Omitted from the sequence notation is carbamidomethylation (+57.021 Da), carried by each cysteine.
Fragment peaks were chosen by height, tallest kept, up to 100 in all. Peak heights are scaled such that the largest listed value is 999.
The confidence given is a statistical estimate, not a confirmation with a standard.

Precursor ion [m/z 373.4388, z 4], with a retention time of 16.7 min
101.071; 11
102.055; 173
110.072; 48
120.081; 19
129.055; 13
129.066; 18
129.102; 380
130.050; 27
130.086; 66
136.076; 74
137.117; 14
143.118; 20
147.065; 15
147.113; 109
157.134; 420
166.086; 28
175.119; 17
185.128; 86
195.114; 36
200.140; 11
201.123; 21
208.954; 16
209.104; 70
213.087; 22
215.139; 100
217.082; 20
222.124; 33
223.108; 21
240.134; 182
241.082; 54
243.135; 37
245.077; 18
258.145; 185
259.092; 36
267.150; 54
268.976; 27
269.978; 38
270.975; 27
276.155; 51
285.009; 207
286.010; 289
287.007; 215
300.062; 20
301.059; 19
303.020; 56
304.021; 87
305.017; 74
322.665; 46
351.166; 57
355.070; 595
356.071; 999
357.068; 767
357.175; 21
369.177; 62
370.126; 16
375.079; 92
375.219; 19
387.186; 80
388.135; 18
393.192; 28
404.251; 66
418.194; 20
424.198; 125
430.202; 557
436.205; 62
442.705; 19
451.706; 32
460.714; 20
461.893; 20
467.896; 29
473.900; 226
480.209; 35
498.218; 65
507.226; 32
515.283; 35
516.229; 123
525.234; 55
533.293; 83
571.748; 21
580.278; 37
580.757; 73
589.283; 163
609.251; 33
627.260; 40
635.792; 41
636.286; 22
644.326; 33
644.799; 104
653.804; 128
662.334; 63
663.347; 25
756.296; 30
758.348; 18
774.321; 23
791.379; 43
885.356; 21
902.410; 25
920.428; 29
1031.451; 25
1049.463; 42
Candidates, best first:
1. ALEKEEEEEKQ[Deamidated]K	99%
Molecular formula: C62H103N15O27
Calculated monoisotopic mass: 1489.7148 Da
Mass error: +7.6 ppm
Matched intensity: 35%
Cleavages seen: 11 of 11
Precursor neutral mass: 1489.726 Da
Order not fixed by the main ion series: none
Annotation: 102.055 imm. E, 129.102 y1-H2O, 130.086 y1-NH3, 147.113 y1, 157.134 a2, 185.128 b2, 258.145 y4-H2O++, 267.150 y4++, 276.155 y2, 322.665 y5-H2O++, 369.177 p-NH3++++, 370.126 int EEE-H2O, 387.186 y6-H2O++, 388.135 int EEE, 393.192 y9+++, 404.251 y3, 436.205 y10+++, 451.706 y7-H2O++, 460.714 y7++, 473.900 y11+++, 515.283 y4-H2O, 516.229 y8-H2O++, 525.234 y8++, 533.293 y4, 580.278 y9-H2O++, 589.283 y9++, 644.326 y5-H2O, 644.799 y10-H2O++, 653.804 y10++, 662.334 y5, 791.379 y6, 902.410 y7-H2O, 920.428 y7, 1031.451 y8-H2O, 1049.463 y8

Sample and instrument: Source organism: Homo sapiens. Conditions of this sample: material: prostate tissue, FFPE radical prostatectomy; extract: whole cell protein extract, FASP digest; method: super-SILAC spike-in, SAX fractionation, Q Exactive. The protein sample was treated with trypsin for digestion. Which fragmentation method? HCD.